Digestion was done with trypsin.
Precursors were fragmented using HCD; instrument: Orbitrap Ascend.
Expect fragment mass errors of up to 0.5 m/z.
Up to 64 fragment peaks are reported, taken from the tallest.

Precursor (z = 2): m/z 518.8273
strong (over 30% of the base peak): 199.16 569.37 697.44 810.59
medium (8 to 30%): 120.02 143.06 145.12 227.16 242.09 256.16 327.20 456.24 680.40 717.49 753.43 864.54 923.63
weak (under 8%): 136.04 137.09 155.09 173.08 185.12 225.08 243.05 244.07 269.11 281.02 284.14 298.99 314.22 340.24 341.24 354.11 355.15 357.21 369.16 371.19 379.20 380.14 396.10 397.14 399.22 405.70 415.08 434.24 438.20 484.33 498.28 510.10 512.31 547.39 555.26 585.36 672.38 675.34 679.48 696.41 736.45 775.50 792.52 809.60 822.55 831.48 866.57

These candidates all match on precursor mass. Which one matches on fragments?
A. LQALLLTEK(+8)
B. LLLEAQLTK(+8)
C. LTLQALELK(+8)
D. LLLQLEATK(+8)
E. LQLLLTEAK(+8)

LLLQLEATK(+8), candidate D. The matched b and y ions number 6 for A, 9 for B, 8 for C, 11 for D and 7 for E.

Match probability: 99%
Peak labels: 137.09: y(1)-H2O, 155.09: y(1), 199.16: a(2), 227.16: b(2), 256.16: y(2), 327.20: y(3), 340.24: b(3), 438.20: y(4)-H2O, 456.24: y(4), 569.37: y(5), 679.48: y(6)-H2O, 680.40: y(6)-NH3, 697.44: y(6), 753.43: a(7), 792.52: y(7)-H2O, 810.59: y(7), 864.54: b(8)-H2O, 923.63: y(8)